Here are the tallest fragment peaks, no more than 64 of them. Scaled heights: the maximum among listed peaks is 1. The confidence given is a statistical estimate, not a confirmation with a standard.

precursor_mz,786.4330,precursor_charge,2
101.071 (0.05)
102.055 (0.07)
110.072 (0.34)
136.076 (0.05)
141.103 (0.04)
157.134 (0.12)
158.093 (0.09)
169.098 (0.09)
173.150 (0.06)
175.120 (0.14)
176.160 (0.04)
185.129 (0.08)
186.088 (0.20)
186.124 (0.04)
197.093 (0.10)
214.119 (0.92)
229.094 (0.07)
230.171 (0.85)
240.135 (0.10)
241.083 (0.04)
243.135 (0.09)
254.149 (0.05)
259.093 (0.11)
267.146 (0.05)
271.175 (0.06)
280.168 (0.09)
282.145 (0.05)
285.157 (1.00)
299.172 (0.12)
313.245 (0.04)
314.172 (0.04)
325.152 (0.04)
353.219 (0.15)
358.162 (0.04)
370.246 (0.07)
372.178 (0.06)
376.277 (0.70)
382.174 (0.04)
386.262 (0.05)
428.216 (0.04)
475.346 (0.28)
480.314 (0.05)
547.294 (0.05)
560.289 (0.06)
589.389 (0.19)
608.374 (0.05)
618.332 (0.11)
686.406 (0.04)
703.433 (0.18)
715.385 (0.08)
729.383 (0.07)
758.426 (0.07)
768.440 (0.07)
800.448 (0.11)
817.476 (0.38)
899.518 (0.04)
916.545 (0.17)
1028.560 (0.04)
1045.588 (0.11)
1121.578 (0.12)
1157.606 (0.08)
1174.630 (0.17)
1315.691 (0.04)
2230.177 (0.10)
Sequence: VNAIEEVNNNVK[TMT6plex] - firm
PTMs: a TMT 6/10/11-plex tag on K12
Formula: C64[13C]4H115N18[15N]O23
Calculated mass: 1570.8518 Da
Explained intensity: 73%
Bonds covered: 10 of 11
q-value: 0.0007
Protein: ADP-ribosylation factor-binding protein GGA1 (GGA1, Q9UJY5)
Residues: 215-226
Measured neutral mass: 1570.851 Da
Residues the ladder does not order: V1-N2
Fragment ions:
101.071 (0.05) <?>
102.055 (0.07) <E immonium>
110.072 (0.34) <?>
136.076 (0.05) <?>
141.103 (0.04) <?>
157.134 (0.12) <internal AI-CO>
158.093 (0.09) <internal NA-CO>
169.098 (0.09) <?>
173.150 (0.06) <?>
175.120 (0.14) <?>
176.160 (0.04) <?>
185.129 (0.08) <internal AI>
186.088 (0.20) <internal NA>
186.124 (0.04) <a2>
197.093 (0.10) <b2-NH3>
214.119 (0.92) <b2>
229.094 (0.07) <internal NN>
230.171 (0.85) <cleaved tag>
240.135 (0.10) <?>
241.083 (0.04) <internal EE-H2O>
243.135 (0.09) <internal IE>
254.149 (0.05) <?>
259.093 (0.11) <internal EE>
267.146 (0.05) <b3-H2O>
271.175 (0.06) <?>
280.168 (0.09) <?>
282.145 (0.05) <?>
285.157 (1.00) <b3>
299.172 (0.12) <internal NAI>
313.245 (0.04) <?>
314.172 (0.04) <internal AIE>
325.152 (0.04) <?>
353.219 (0.15) <?>
358.162 (0.04) <internal EEV>
370.246 (0.07) <?>
372.178 (0.06) <internal IEE>
376.277 (0.70) <y1>
382.174 (0.04) <?>
386.262 (0.05) <?>
428.216 (0.04) <internal NAIE>
475.346 (0.28) <y2>
480.314 (0.05) <?>
547.294 (0.05) <?>
560.289 (0.06) <?>
589.389 (0.19) <y3>
608.374 (0.05) <?>
618.332 (0.11) <?>
686.406 (0.04) <y4-NH3>
703.433 (0.18) <y4>
715.385 (0.08) <?>
729.383 (0.07) <?>
758.426 (0.07) <?>
768.440 (0.07) <?>
800.448 (0.11) <y5-NH3>
817.476 (0.38) <y5>
899.518 (0.04) <y6-NH3>
916.545 (0.17) <y6>
1028.560 (0.04) <y7-NH3>
1045.588 (0.11) <y7>
1121.578 (0.12) <?>
1157.606 (0.08) <y8-NH3>
1174.630 (0.17) <y8>
1315.691 (0.04) <?>
2230.177 (0.10) <?>

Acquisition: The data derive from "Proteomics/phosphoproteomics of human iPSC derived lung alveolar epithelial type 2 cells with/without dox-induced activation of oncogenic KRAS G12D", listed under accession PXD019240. The sample was prepared from Homo sapiens. Experimental condition: strain: iPSC line with NKX2-1 GFP and SFTPC tdTomato reporters; material: iPSC-derived alveolar epithelial type 2 cells; genotype: doxycycline-inducible KRAS G12D in AAVS1; extract: whole proteome; tmt mix: doxycycline vs vehicle. The digestion used trypsin. Analysis was carried out on Q Exactive HF-X. Fragment m/z values are singly charged equivalents where a charge could be assigned, and as recorded otherwise.